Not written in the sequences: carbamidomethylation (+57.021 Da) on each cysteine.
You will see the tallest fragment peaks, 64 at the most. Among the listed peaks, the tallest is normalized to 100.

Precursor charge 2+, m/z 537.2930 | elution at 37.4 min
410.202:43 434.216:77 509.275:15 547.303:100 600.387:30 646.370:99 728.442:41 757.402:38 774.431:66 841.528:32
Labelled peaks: 434.216 (y3) | 547.303 (y4) | 646.370 (y5) | 774.431 (y6) | 757.402 (y6-NH3) | 410.202 (b4-H2O) | 509.275 (b5-H2O)
Call: EGLQVLGW[Oxidation]R
Probability: 70%
Other contenders: another sequence or form, 30%
Precursor neutral mass: 1072.571 Da

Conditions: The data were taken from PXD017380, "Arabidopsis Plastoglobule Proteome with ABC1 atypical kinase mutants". The sample was taken from Arabidopsis thaliana. The sample: strain: Col-0; time: 2.5 weeks growth; medium: soil, 16 hour photoperiod. Enzyme: trypsin. Source instrument: Q Exactive.